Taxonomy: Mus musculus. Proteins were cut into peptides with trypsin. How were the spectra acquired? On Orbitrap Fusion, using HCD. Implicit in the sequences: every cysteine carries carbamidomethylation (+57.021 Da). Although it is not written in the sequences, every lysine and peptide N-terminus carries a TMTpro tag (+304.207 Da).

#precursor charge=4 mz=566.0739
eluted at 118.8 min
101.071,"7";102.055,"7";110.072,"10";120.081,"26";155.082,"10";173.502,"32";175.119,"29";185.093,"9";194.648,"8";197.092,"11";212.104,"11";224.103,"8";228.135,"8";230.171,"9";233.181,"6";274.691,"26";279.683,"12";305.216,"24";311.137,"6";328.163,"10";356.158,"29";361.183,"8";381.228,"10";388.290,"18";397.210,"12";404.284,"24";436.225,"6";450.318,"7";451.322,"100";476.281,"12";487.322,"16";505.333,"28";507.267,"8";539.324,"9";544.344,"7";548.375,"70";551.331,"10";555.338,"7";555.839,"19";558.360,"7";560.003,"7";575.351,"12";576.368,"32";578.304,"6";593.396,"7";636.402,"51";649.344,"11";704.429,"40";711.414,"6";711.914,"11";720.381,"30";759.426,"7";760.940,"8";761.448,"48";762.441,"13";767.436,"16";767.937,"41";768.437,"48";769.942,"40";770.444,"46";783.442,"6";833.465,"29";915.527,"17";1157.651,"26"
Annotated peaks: 451.322 (y_1), 636.402 (y_3), 404.284 (b_1), 505.333 (b_2), 576.368 (b_3), 704.429 (b_4), 761.448 (b_5), 915.527 (b_7), 1157.651 (b_9), 487.322 (b_2-H2O), 558.360 (b_3-H2O), 548.375 (a_3), 212.104 (int(GPG)), 356.158 (int(PSGN)), 397.210 (int(PGLE)), 101.071 (imm(Q)), 102.055 (imm(E)), 305.216 (cleaved tag)
Candidates, best first:
* VTAQGPGLEPSGNIANK (confidence 99%)
Modified residues: only the fixed ones
Theoretical neutral mass: 2260.2672 Da
Precursor mass error: -0.3 ppm
Matched intensity: 44%
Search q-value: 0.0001
Taxon: Mus musculus
Measured neutral mass: 2260.266 Da
Order not fixed by the main ion series: P6-G7, L8-E9, P10-I14, A15-N16